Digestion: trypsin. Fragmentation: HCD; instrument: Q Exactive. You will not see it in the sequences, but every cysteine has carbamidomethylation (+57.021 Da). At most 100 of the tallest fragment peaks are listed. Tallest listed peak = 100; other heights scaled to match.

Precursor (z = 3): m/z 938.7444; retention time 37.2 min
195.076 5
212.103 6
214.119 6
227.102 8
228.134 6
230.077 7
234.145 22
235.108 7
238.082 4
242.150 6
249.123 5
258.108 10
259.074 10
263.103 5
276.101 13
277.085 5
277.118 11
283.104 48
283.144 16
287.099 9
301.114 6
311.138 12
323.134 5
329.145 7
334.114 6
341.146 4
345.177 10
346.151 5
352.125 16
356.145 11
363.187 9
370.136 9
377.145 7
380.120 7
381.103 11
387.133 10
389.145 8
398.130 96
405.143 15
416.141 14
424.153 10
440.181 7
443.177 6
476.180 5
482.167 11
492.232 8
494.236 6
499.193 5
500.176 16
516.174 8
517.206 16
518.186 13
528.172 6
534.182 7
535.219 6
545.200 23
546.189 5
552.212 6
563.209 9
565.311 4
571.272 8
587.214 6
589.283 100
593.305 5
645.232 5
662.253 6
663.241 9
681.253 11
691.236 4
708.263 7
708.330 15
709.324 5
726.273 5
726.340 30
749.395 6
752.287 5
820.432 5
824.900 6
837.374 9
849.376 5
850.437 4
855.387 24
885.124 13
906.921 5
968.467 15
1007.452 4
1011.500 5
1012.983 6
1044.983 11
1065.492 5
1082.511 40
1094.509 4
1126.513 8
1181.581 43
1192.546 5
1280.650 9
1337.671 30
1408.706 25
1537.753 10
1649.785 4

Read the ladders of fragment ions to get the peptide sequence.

Precursor at m/z 938.7444 and 3+, hence neutral mass 2813.211 Da.

y ladder, starting at 19.018 for water plus a proton, read from the C-terminus:
y2 234.145: +215.127 = a gap (could be K + S, in either order)
y3 363.187: +129.042 = E
y4 492.232: +129.045 = E
y5 589.283: +97.051 = P
y6 726.340: +137.057 = H
y7 855.387: +129.047 = E
y8 968.467: +113.080 = L/I
y9 1082.511: +114.044 = N
y10 1181.581: +99.070 = V
y11 1280.650: +99.069 = V
y12 1337.671: +57.021 = G
y13 1408.706: +71.035 = A
y14 1537.753: +129.047 = E
MH+ exceeds the last y ion by 1276.47, corresponding to residues not identified by this step

b series, N-terminal end first, starting from the mass of a proton (1.007):
b ion 301.114: +300.107 = a gap (could be H + Y, or N + W, in either order)
b ion 416.141: +115.027 = D
b ion 563.209: +147.068 = F
b ion 726.273: +163.064 = Y

b 726.273 plus y 1537.753 differs from the neutral mass plus two protons by 551.20 = residues not identified by this step

These steps get as far as [300.107]DFY[551.20]EAGVVNLEHPEE[215.127], leaving the gaps open. L = Leu or Ile.

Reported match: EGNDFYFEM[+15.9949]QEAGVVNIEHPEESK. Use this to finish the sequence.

EGN accounts for the 300.107 gap (calc. 300.107).
FEM[+15.9949]Q accounts for the 551.20 gap (calc. 551.205).
SK accounts for the 215.127 gap (calc. 215.127).
Whole peptide: calculated 2813.213 Da, measured 2813.211.

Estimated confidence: 99%
What each peak is:
214.119	internal-VN
227.102	internal-PE
228.134	internal-NI
230.077	internal-ND
234.145	y2
235.108	internal-DF-CO
249.123	internal-FE-CO
258.108	internal-QE
259.074	internal-EM[+15.9949]-H2O
263.103	internal-DF
276.101	internal-M[+15.9949]Q
277.085	internal-EM[+15.9949]
277.118	internal-FE
283.104	b3-H2O
283.144	internal-FY-CO
287.099	internal-GND
301.114	b3
311.138	internal-FY
329.145	internal-QEA
345.177	y3-H2O
356.145	internal-PEE
363.187	y3
377.145	internal-NDF
387.133	internal-EM[+15.9949]Q-H2O
398.130	b4-H2O
405.143	internal-EM[+15.9949]Q
416.141	b4
424.153	internal-FEM[+15.9949]
440.181	internal-YFE
443.177	internal-PEES
476.180	internal-M[+15.9949]QEA
492.232	y4
494.236	internal-NIEH
534.182	internal-EM[+15.9949]QE
545.200	b5-H2O
546.189	b5-NH3
552.212	internal-FEM[+15.9949]Q
563.209	b5
571.272	y5-H2O
587.214	internal-YFEM[+15.9949]
589.283	y5
708.263	b6-H2O
708.330	y6-H2O
726.273	b6
726.340	y6
824.900	y15-NH3^2
837.374	y7-H2O
855.387	y7
906.921	y16^2
968.467	y8
1012.983	y18-CH4SO^2
1044.983	y18^2
1065.492	y9-NH3
1082.511	y9
1094.509	y19-CH4SO^2
1126.513	y19^2
1181.581	y10
1280.650	y11
1337.671	y12
1408.706	y13
1537.753	y14